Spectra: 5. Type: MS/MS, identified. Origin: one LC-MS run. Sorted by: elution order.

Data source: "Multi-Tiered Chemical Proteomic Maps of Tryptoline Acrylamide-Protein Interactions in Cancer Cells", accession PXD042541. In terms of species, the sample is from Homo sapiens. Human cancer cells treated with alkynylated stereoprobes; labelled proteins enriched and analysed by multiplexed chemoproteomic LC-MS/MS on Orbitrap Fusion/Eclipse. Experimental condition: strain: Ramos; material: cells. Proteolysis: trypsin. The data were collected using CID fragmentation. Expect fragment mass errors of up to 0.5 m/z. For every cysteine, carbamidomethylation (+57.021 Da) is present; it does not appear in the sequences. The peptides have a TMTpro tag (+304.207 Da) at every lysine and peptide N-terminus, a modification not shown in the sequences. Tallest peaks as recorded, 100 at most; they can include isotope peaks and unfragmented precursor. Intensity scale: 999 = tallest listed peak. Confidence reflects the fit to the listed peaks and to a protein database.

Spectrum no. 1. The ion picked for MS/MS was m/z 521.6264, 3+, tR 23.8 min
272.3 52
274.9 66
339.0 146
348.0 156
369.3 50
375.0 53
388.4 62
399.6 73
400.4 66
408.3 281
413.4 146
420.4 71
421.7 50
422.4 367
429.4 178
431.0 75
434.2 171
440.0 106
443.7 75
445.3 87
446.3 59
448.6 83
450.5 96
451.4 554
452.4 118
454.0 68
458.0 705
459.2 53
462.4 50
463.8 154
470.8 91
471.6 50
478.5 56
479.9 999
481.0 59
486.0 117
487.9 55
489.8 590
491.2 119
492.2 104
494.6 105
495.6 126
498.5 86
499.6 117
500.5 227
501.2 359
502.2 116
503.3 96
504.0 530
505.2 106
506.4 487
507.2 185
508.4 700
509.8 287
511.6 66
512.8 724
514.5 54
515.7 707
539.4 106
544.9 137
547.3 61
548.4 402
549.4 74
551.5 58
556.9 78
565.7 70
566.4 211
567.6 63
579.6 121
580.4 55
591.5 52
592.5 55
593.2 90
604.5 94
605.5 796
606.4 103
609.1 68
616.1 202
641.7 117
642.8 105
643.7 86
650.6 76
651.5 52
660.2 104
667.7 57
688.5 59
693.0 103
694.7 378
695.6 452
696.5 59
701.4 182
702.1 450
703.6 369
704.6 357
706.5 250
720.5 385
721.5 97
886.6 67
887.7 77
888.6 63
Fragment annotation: 451.4 = y1 +K | 720.5 = y4 +DGP | 429.4 = y5^2+ +H | 706.5 = b4 | 422.4 = b5^2+ +H | 556.9 = b8^2+ +DGP | 470.8 = b6-18^2+ or y6-18^2+ | 479.9 = y6^2+ or b6^2+ | 508.4 = y7^2+ or b7^2+ | 548.4 = y2 or b2 | 605.5 = y3 or b3 | 515.7 = parent-18^3+ | 452.4 = y1 isotope | 721.5 = y4 isotope
Peptide: WGGTHDGPK
Estimated probability: 0.99
Modified residues: only the fixed ones | Intensity explained: 31% | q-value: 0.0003 | Residues whose order the peaks leave open: W1-T4, D6-P8

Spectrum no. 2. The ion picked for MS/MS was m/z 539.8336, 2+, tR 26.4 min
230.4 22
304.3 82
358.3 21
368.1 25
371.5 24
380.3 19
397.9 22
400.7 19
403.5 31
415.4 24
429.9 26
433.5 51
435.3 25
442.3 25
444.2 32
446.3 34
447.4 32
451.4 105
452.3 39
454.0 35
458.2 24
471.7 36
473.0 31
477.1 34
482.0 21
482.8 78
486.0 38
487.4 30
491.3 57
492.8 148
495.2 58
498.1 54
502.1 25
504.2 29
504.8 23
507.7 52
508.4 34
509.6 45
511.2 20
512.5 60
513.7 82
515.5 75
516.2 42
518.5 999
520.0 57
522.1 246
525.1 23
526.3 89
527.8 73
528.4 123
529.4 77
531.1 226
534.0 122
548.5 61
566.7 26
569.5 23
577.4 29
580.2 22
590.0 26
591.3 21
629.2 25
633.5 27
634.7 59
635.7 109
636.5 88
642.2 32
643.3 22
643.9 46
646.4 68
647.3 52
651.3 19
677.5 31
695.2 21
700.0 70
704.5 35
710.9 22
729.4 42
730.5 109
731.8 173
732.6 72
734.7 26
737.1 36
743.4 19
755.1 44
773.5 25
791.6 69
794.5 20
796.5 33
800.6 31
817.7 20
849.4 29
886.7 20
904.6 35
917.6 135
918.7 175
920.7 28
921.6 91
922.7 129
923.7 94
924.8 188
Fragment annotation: 646.4 = y6 | 704.5 = b4 | 791.6 = b5 +S | 904.6 = b6 +L | 528.4 = y5-17 | 773.5 = b5-18 | 531.1 = parent-18^2+
Peptide: QTLGSLR
Estimated probability: 0.90
Modified residues: only the fixed ones | Intensity explained: 9% | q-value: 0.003 | Residues whose order the peaks leave open: T2-G4

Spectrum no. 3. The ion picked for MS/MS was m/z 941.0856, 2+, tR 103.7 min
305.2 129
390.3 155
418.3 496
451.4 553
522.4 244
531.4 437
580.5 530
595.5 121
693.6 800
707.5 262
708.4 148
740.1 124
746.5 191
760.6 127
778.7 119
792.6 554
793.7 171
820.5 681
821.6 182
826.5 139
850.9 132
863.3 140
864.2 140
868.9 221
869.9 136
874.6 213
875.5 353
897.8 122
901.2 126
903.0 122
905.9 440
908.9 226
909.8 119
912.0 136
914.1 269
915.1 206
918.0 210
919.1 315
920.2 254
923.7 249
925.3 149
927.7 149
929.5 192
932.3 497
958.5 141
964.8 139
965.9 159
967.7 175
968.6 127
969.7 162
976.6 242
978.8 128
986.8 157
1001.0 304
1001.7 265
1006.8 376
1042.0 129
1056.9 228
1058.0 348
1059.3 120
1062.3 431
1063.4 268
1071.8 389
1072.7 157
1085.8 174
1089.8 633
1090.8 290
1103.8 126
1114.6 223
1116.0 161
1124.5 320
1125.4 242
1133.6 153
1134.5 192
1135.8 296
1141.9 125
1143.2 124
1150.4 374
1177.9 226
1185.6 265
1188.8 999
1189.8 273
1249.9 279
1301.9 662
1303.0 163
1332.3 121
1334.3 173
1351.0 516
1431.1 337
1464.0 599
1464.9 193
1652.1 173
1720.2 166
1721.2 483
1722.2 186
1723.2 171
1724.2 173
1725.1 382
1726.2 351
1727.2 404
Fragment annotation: 451.4 = y1 +K | 580.5 = y2 +E | 693.6 = y3 +I | 792.6 = y4 +V | 905.9 = y5 +L | 1006.8 = y6 +T | 1135.8 = y7 +E | 1249.9 = y8 +N | 1351.0 = y9 +T | 1464.0 = y10 +I | 418.3 = b1 +I | 531.4 = b2 +I | 746.5 = b4 +TN | 875.5 = b5 +E | 976.6 = b6 +T | 1089.8 = b7 +L | 1188.8 = b8 +V | 1301.9 = b9 +I | 1431.1 = b10 +E | 1071.8 = b7-18 | 390.3 = a1 | 932.3 = parent-18^2+ | 793.7 = y4 isotope | 1090.8 = b7 isotope | 1189.8 = b8 isotope | 1303.0 = b9 isotope | 1464.9 = y10 isotope
Peptide: IITNETLVIEK
Estimated probability: 0.99
Modified residues: only the fixed ones | Intensity explained: 43% | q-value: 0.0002 | Residues whose order the peaks leave open: none

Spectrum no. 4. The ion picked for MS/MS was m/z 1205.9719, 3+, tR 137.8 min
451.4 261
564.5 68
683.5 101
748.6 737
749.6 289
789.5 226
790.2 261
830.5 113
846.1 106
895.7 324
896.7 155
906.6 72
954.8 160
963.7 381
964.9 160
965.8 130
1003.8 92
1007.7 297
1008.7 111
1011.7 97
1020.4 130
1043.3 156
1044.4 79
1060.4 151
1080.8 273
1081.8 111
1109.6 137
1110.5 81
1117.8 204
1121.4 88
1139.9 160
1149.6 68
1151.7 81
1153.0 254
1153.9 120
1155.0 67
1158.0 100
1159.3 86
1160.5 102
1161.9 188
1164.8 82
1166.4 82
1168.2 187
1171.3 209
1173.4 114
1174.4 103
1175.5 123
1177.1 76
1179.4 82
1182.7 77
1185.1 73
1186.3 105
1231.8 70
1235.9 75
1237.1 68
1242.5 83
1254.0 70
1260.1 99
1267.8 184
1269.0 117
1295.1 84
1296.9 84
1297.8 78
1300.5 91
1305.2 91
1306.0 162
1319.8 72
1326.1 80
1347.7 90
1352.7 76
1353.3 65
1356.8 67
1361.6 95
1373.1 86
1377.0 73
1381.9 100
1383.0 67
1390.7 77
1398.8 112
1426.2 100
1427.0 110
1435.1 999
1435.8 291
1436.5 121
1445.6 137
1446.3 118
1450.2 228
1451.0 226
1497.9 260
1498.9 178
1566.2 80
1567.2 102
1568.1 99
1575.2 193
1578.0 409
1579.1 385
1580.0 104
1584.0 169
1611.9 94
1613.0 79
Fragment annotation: 451.4 = y1 +K | 564.5 = y2 +I | 748.6 = y4 +PS | 895.7 = y5 +F | 1080.8 = y7 +GQ | 1578.0 = y12 | 789.5 = y12^2+ | 846.1 = y13^2+ +I | 1060.4 = y17^2+ | 1175.5 = y19^2+ +MV | 1305.2 = y21^2+ +PY | 906.6 = b6 | 1007.7 = b7 +T | 1267.8 = b9 +PY | 1398.8 = b10 +M | 1497.9 = b11 +V | 1611.9 = b12 +N | 963.7 = b15^2+ +GQE | 1020.4 = b16^2+ +I | 1161.9 = b19^2+ +PAD | 1361.6 = b23^2+ | 1435.1 = b24^2+ +F | 749.6 = y4 isotope | 896.7 = y5 isotope | 1008.7 = b7 isotope | 1081.8 = y7 isotope | 1498.9 = b11 isotope | 1579.1 = y12 isotope | 1613.0 = b12 isotope
Peptide: TVGTQDTPYMVNGQEIPADTLGQFPSIK
Estimated probability: 0.99
Modified residues: only the fixed ones | Intensity explained: 46% | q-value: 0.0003 | Residues whose order the peaks leave open: T1-D6, P8-Y9, G13-E15, P17-D19, T20-L21, G22-Q23, P25-S26

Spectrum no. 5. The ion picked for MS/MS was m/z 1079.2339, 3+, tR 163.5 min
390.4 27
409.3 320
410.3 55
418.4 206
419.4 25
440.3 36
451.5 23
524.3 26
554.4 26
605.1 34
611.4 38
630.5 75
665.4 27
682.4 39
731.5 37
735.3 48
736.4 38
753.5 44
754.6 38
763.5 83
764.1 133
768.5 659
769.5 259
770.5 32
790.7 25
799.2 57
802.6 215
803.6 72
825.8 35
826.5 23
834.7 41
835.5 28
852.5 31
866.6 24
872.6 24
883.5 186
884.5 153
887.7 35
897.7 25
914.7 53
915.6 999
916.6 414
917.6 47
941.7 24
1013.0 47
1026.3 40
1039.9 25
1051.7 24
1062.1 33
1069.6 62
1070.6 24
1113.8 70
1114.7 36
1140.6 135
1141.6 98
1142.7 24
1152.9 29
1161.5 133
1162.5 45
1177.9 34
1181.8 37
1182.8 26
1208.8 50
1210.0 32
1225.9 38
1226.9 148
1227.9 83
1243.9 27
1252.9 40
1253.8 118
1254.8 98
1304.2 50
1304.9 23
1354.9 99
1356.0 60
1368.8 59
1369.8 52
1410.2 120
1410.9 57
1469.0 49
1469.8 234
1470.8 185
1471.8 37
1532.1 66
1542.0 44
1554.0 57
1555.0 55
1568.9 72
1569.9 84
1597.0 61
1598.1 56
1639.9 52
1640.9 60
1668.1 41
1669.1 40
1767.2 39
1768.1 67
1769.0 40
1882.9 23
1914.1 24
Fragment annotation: 409.3 = y3 +PHR | 524.3 = y4 +D | 768.5 = y6 +PF | 883.5 = y7 +D | 1069.6 = y8 +W | 1140.6 = y9 +A | 1253.8 = y10 +L | 1368.8 = y11 +D | 1469.8 = y12 +T | 1568.9 = y13 +V | 1639.9 = y14 +A | 1768.1 = y16 +GA | 941.7 = y17^2+ +N | 1062.1 = y19^2+ +LQ | 1161.5 = y21^2+ +PT | 418.4 = b1 +L | 630.5 = b3 +PD | 731.5 = b4 +T | 802.6 = b5 +A | 915.6 = b6 +L | 1113.8 = b8 +PT | 1226.9 = b9 +L | 1354.9 = b10 +Q | 1469.0 = b11 +N | 763.5 = b12^2+ +G | 1597.0 = b13 +A | 799.2 = b13^2+ | 1668.1 = b14 +A | 834.7 = b14^2+ | 1767.2 = b15 +V | 1051.7 = y8-18 | 897.7 = b6-18 | 390.4 = a1 | 887.7 = a6 | 410.3 = y3 isotope | 419.4 = b1 isotope | 769.5 = y6 isotope | 803.6 = b5 isotope | 916.6 = b6 isotope | 1070.6 = y8 isotope | 1114.7 = b8 isotope | 1141.6 = y9 isotope | 1227.9 = b9 isotope | 1254.8 = y10 isotope | 1356.0 = b10 isotope | 1369.8 = y11 isotope | 1470.8 = y12 isotope | 1569.9 = y13 isotope | 1598.1 = b13 isotope | 1640.9 = y14 isotope | 1669.1 = b14 isotope | 1769.0 = y16 isotope
Peptide: LPDTALPTLQNGAAVTDLAWDPFDPHR
Estimated probability: 0.99
Modified residues: only the fixed ones | Intensity explained: 75% | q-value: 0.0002 | Residues whose order the peaks leave open: P2-D3, P7-T8, P22-F23, P25-R27